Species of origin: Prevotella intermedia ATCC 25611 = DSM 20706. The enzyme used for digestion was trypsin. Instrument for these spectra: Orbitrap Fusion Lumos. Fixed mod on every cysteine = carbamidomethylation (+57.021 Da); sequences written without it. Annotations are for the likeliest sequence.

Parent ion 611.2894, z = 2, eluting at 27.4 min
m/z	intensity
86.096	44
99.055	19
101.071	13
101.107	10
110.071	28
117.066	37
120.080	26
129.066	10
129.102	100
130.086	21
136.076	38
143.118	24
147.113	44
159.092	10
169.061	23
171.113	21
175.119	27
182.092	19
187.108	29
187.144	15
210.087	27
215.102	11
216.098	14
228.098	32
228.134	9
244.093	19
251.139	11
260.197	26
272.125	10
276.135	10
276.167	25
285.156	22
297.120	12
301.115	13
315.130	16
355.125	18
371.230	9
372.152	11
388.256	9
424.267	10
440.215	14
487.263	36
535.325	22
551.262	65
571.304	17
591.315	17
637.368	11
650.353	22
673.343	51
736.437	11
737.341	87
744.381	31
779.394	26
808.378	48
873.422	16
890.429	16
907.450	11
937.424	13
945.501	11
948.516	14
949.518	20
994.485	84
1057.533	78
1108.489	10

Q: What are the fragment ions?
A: 737.34 -> y(6); 551.26 -> y(5); 673.34 -> y(6)-CH4SO; 808.38 -> y(7); 86.10 -> imm L/I; 487.26 -> y(5)-CH4SO; 744.38 -> y(7)-CH4SO; 175.12 -> y(1); 276.17 -> y(2); 143.12 -> a(2); 285.16 -> b(3); 171.11 -> b(2); 873.42 -> y(8)-CH4SO; 315.13 -> NEA internal; 937.42 -> y(8); 301.12 -> GNE internal; 297.12 -> NEA-H2O internal; 372.15 -> GNEA internal; 1108.49 -> y(10); 159.09 -> imm W; 276.14 -> y(5) 2+

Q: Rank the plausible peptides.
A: LGNEAWGAM(ox)TR - 0.99